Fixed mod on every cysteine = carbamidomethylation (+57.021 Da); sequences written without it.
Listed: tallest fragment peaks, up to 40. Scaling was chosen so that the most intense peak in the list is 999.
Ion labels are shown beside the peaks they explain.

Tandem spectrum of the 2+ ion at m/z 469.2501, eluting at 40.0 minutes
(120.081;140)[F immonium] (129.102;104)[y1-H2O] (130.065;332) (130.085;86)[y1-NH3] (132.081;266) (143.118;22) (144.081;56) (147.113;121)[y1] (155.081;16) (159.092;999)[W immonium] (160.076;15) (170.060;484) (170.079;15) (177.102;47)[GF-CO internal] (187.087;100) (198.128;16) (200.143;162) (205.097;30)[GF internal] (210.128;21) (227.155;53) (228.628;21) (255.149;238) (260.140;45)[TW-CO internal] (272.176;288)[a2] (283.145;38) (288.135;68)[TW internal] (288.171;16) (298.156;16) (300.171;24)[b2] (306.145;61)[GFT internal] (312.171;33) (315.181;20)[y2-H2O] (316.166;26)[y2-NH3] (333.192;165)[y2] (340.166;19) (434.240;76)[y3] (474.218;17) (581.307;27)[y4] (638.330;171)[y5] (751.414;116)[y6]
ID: WLGFTWK (0.99)
PTMs: none
Calculated mass: 936.4858 Da
Observed mass: 936.486 Da

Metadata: The digest was prepared with trypsin. Fragment spectra were generated by HCD and measured on Q Exactive HF.